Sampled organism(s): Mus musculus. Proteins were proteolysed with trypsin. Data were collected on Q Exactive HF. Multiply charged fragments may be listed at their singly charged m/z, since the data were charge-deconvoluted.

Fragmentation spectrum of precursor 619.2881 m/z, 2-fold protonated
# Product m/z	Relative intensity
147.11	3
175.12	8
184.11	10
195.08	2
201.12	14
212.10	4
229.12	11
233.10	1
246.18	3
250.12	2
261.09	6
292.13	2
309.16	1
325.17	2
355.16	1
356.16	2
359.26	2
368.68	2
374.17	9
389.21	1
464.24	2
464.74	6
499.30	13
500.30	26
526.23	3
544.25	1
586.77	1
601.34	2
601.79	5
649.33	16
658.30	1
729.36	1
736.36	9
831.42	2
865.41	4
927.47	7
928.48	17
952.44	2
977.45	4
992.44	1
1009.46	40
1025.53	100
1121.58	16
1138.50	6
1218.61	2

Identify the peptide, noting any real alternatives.
  VEGSESPYVDR: firm, 99%

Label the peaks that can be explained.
[(175.12, "y(1)"), (201.12, "a(2)"), (229.12, "b(2)"), (325.17, "y(5)++"), (355.16, "b(4)-H2O"), (368.68, "y(6)++"), (389.21, "y(3)"), (649.33, "y(5)"), (736.36, "y(6)"), (865.41, "y(7)"), (952.44, "y(8)"), (1009.46, "y(9)"), (1138.50, "y(10)")]

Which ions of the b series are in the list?
b2.

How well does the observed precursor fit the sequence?
The calculated m/z equals 619.2884; accordingly, the error equals -0.5 ppm.